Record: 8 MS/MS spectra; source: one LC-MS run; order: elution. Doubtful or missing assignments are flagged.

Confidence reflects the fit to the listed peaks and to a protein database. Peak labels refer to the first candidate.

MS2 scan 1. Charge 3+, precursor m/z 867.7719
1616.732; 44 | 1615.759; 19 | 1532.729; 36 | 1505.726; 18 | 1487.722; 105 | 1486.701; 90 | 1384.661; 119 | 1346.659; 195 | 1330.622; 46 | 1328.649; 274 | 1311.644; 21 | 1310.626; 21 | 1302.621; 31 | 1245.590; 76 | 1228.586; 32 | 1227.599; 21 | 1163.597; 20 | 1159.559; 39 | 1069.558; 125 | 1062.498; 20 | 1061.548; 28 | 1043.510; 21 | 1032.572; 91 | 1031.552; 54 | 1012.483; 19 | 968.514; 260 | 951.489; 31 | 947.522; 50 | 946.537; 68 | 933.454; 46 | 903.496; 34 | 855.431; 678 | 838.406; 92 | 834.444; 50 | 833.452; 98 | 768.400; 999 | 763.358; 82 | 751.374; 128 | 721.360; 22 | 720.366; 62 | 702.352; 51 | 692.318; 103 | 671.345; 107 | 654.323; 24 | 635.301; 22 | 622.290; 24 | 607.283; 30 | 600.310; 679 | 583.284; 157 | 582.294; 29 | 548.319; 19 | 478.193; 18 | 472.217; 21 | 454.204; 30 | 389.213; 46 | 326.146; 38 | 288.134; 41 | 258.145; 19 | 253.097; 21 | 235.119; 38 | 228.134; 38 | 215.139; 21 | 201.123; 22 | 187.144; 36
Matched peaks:
y3: 389.213
y5: 600.310
y6: 671.345
y7: 768.400
y8: 855.431
y9: 968.514
y10: 1069.558
b6: 607.283
b7: 720.366
b8: 833.452
b9: 946.537
b10: 1061.548
b13: 1346.659
b14: 1532.729
y5-NH3: 583.284
y6-NH3: 654.323
y7-NH3: 751.374
y8-NH3: 838.406
y9-NH3: 951.489
b7-H2O: 702.352
b12-H2O: 1227.599
b13-H2O: 1328.649
b15-H2O: 1615.759
a3: 258.145
TL-CO internal: 187.144
SI internal: 201.123
TL internal: 215.139
PH internal: 235.119
TW internal: 288.134
PNN internal: 326.146
PNNQ internal: 454.204
PHSIL internal: 548.319
PAPNNQ internal: 622.290
Ranked matches:
1. GDLPHSILLDD[Dehydrated]STWTLSPAPNNQK, 0.50
2. GDLPHSILLDDS[Dehydrated]TWTLSPAPNNQK, 0.25
3. GDLPHSILLD[Dehydrated]DSTWTLSPAPNNQK, 0.10
The fragments leave the site open.
Precursor neutral mass: 2600.294 Da

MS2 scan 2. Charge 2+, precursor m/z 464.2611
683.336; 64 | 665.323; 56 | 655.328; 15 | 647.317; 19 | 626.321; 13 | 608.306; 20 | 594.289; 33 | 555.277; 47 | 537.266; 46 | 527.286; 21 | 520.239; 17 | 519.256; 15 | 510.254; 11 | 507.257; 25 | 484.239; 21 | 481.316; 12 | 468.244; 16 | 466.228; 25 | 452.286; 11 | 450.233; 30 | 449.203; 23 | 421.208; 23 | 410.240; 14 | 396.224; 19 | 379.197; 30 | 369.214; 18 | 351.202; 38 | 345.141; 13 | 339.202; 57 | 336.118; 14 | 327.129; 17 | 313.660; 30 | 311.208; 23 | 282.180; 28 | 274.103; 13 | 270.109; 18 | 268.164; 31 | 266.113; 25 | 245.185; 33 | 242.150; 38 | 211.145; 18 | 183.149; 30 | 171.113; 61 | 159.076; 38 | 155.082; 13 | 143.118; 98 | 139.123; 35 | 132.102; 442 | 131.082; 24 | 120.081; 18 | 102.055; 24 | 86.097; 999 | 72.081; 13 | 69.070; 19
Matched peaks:
y1: 132.102
y2: 245.185
b2: 159.076
b4: 345.141
b6: 555.277
b7: 626.321
b8: 683.336
b3-H2O: 270.109
b4-H2O: 327.129
b6-H2O: 537.266
b7-H2O: 608.306
b8-H2O: 665.323
a2: 131.082
a6: 527.286
GI-CO internal: 143.118
GP internal: 155.082
GI internal: 171.113
PL-CO internal: 183.149
PL internal: 211.145
LAG internal: 242.150
GPL internal: 268.164
SEG internal: 274.103
PLA internal: 282.180
GPLA internal: 339.202
PLAGI internal: 452.286
imm. L/I: 86.097
imm. E: 102.055
Ranked matches:
1. ASEGPLAGIL, 0.99
PTMs: none | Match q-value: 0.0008 | Precursor neutral mass: 926.508 Da

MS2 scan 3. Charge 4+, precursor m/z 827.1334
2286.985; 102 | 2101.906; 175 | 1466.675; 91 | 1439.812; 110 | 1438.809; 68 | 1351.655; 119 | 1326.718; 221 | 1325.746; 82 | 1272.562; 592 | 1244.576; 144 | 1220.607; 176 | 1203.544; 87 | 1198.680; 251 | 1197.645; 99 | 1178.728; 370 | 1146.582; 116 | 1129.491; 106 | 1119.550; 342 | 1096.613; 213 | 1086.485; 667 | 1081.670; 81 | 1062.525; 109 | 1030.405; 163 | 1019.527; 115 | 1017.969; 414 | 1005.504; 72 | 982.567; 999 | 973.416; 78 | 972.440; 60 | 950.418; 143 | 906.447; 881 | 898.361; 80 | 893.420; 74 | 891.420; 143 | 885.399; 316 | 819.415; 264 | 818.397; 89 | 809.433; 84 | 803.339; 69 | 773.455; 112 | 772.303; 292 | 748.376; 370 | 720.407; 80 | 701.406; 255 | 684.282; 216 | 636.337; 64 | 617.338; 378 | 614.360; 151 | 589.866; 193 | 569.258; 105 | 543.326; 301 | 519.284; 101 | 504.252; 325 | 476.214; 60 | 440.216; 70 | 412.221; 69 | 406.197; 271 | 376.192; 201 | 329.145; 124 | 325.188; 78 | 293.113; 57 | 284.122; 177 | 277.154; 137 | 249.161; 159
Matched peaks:
y6: 803.339
y7: 950.418
y10: 1203.544
b2: 277.154
b3: 406.197
b4: 519.284
y9-NH3: 1129.491
b5-H2O: 614.360
a2: 249.161
Ranked matches:
1. IYEILSNGQGQGQAM[Oxidation]IEHDGPVFSC[Carbamidomethyl]DFFK with an M+2 precursor, 0.35
2. IYEILSN[Deamidated]GQGQGQAM[Oxidation]IEHDGPVFSC[Carbamidomethyl]DFFK with an M+1 precursor, 0.20
Deamidation and a 13C precursor both add about 1 Da.
Precursor neutral mass: 3304.504 Da (M+2 peak)

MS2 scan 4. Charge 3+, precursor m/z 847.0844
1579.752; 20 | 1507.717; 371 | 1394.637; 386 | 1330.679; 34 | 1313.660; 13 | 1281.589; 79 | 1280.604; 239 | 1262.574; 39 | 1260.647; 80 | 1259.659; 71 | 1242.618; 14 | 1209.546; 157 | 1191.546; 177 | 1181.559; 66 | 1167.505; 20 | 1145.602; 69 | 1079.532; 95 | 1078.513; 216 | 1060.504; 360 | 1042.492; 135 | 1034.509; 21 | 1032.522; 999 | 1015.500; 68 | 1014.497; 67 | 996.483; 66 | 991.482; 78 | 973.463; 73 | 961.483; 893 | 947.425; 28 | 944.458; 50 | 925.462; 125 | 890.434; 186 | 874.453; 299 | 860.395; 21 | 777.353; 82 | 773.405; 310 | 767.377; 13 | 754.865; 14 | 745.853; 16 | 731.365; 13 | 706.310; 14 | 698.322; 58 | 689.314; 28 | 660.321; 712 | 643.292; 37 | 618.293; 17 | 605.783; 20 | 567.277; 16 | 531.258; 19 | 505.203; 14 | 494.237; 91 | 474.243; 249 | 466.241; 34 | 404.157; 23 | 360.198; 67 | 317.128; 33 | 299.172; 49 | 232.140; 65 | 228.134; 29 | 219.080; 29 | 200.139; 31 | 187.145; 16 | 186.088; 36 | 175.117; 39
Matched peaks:
y1: 175.117
y2: 232.140
y3: 360.198
y4: 474.243
y5: 660.321
y6: 773.405
y7: 874.453
y8: 961.483
y9: 1032.522
y10: 1145.602
y11: 1259.659
y12: 1330.679
y13^2: 731.365
b5: 494.237
b8: 777.353
b9: 890.434
b10: 991.482
b11: 1078.513
b12: 1209.546
b13: 1280.604
b14: 1394.637
b15: 1507.717
y5-NH3: 643.292
y8-NH3: 944.458
y9-NH3: 1015.500
y11-NH3: 1242.618
y12-NH3: 1313.660
b10-H2O: 973.463
b11-H2O: 1060.504
b12-H2O: 1191.546
b13-H2O: 1262.574
b14-NH3^2: 689.314
b15-NH3^2: 745.853
a5: 466.241
a12: 1181.559
AN internal: 186.088
NL-CO internal: 200.139
SM internal: 219.080
NL internal: 228.134
ANL internal: 299.172
MAN internal: 317.128
SMAN internal: 404.157
Ranked matches:
1. LGADHP[Oxidation]S[Dehydrated]TLTSMANLASTLWNQGR, 0.85
PTMs: oxidation on P6 and dehydration on S7 | Precursor neutral mass: 2538.231 Da

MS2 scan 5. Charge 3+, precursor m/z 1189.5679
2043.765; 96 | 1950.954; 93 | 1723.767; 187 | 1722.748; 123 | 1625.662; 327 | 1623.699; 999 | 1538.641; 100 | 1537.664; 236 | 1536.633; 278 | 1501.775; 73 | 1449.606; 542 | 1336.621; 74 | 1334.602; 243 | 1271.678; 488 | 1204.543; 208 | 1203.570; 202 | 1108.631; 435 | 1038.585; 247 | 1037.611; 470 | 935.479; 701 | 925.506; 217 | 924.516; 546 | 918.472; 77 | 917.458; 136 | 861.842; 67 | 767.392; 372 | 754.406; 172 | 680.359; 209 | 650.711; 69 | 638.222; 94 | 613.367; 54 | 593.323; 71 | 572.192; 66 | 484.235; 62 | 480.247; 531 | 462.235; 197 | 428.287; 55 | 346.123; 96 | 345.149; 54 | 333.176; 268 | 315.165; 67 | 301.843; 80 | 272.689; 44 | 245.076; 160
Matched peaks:
y3: 333.176
y4: 480.247
y5: 593.323
y6: 680.359
y7: 767.392
y9: 935.479
y12: 1203.570
y13: 1334.602
y14: 1449.606
y15: 1536.633
y16: 1623.699
y17: 1722.748
b8: 754.406
b10: 924.516
b11: 1037.611
b12: 1108.631
b13: 1271.678
b15: 1501.775
y3-H2O: 315.165
y4-H2O: 462.235
y9-H2O: 917.458
y9-NH3: 918.472
ED internal: 245.076
TED internal: 346.123
Ranked matches:
1. KASEGPLAGILAYTEDEVVSSDMN[Ammonia-loss]GNPASSIFDAK, 0.35
2. KASEGPLAGILAYTEDEVVSSDMNGN[Ammonia-loss]PASSIFDAK, 0.35
The fragments leave the site open.
Precursor neutral mass: 3565.682 Da

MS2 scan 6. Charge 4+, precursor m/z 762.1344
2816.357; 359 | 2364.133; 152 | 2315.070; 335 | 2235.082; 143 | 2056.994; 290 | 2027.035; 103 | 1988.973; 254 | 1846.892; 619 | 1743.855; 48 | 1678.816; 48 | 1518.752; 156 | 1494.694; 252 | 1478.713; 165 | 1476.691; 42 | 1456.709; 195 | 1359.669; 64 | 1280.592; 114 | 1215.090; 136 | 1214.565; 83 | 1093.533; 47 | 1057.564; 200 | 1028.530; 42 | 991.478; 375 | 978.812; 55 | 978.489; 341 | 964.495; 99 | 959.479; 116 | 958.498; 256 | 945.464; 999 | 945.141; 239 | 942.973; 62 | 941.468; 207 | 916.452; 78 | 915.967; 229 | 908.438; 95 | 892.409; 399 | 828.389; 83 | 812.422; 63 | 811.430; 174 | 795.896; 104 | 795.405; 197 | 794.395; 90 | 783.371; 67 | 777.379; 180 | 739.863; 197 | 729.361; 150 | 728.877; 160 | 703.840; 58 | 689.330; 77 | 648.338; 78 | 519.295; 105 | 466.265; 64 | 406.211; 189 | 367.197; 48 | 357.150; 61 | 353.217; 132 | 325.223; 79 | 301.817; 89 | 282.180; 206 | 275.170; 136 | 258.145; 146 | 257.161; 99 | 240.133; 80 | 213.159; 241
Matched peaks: -
Ranked matches: none found
Precursor neutral mass: 3044.508 Da

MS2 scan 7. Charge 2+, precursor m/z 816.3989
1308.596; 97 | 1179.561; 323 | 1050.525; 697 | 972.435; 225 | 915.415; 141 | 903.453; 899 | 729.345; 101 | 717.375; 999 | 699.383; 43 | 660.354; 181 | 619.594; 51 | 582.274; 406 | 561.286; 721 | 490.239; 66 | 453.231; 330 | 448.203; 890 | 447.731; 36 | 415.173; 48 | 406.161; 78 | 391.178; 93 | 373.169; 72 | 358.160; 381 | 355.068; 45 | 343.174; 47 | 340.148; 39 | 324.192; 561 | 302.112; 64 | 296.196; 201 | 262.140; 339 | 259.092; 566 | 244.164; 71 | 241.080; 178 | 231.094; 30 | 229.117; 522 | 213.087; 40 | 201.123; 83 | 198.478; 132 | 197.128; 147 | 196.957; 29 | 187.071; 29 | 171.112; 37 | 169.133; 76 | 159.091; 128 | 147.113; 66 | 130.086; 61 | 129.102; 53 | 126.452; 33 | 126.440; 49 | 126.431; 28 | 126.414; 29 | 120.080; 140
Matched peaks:
y1: 147.113
y2: 262.140
y3: 391.178
y4: 448.203
y5: 561.286
y6: 660.354
y7: 717.375
y8: 903.453
y9: 1050.525
y10: 1179.561
y11: 1308.596
b3: 324.192
b4: 453.231
b5: 582.274
b6: 729.345
b7: 915.415
b8: 972.435
y1-H2O: 129.102
y1-NH3: 130.086
y3-H2O: 373.169
a2: 197.128
a3: 296.196
IG internal: 171.112
GE internal: 187.071
VE-CO internal: 201.123
VE internal: 229.117
EE-H2O internal: 241.080
EE internal: 259.092
VEE-H2O internal: 340.148
WGV internal: 343.174
VEE internal: 358.160
EEF internal: 406.161
FWGV internal: 490.239
imm. F: 120.080
imm. W: 159.091
Ranked matches:
1. [Glu->pyro-Glu]-EIVEEFWGVIGEDK, 0.75
Precursor neutral mass: 1630.783 Da

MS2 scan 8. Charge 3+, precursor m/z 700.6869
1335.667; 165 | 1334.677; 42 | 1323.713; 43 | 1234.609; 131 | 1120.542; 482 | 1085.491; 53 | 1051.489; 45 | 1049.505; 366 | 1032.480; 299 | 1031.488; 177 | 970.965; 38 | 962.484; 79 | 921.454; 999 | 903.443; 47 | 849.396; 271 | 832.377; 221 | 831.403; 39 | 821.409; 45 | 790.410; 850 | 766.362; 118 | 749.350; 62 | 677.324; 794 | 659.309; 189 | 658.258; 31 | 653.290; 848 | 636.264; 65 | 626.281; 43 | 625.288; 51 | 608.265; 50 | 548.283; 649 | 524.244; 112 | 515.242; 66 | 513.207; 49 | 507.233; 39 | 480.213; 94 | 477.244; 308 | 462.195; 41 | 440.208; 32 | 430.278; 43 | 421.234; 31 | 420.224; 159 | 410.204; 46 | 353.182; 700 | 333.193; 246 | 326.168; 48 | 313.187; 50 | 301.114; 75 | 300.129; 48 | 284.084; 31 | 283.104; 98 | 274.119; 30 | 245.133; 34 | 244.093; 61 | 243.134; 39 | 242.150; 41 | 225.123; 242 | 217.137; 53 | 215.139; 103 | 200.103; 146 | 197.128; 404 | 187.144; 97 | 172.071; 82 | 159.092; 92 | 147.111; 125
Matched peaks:
y1: 147.111
y2: 333.193
y3: 420.224
y4: 477.244
y5: 548.283
y6: 677.324
y7: 790.410
y8: 921.454
y9: 1049.505
y10: 1120.542
y12: 1334.677
b2: 225.123
b3: 353.182
b4: 410.204
b5: 524.244
b6: 653.290
y6-H2O: 659.309
y8-H2O: 903.443
y9-H2O: 1031.488
y9-NH3: 1032.480
b6-NH3: 636.264
b7-NH3: 749.350
b9-H2O: 962.484
a2: 197.128
GN internal: 172.071
LT-CO internal: 187.144
AQ internal: 200.103
LT internal: 215.139
ML-CO internal: 217.137
LQ internal: 242.150
EL internal: 243.134
NE internal: 244.093
ML internal: 245.133
SW internal: 274.119
GNE-H2O internal: 283.104
QGN internal: 300.129
GNE internal: 301.114
LAQ internal: 313.187
imm. W: 159.092
Ranked matches:
1. [Glu->pyro-Glu]-ELQGNELTLAQMLEAGSWK, 0.60
Precursor neutral mass: 2099.039 Da

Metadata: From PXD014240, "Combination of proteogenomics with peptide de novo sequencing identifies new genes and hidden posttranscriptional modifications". The sample derives from Sordaria macrospora. Enzymatic digestion was performed using trypsin.